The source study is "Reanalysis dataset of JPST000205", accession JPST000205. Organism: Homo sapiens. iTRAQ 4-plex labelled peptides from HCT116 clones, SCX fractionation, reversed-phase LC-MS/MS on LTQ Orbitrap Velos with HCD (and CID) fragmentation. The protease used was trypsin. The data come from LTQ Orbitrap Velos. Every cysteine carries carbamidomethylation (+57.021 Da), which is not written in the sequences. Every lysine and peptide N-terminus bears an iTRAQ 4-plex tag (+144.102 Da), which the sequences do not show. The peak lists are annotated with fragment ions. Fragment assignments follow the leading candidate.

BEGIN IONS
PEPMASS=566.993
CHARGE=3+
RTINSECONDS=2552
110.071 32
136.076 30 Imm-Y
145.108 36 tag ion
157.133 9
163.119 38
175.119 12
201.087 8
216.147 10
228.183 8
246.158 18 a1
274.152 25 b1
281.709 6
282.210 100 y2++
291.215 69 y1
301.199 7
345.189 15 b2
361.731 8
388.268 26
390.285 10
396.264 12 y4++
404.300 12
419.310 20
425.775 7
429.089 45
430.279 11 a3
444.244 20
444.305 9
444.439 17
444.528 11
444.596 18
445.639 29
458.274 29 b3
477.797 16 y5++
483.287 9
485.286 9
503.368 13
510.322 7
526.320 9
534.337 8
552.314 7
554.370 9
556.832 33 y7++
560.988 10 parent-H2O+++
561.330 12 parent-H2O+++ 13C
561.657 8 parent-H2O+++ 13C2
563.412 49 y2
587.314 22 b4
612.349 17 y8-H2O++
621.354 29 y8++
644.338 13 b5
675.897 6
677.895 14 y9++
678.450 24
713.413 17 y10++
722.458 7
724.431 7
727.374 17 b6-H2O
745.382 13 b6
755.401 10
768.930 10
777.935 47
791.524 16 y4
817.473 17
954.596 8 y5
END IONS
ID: EAIEGTYIDKK (0.99)
Chemical formula: C68[13C]9H127N16[15N]3O23; Calculated monoisotopic mass: 1697.9565 Da; Bond coverage: 9 of 10; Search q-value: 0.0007; From protein: Small ribosomal subunit protein uS17 (RPS11, P62280); Protein's organism: Homo sapiens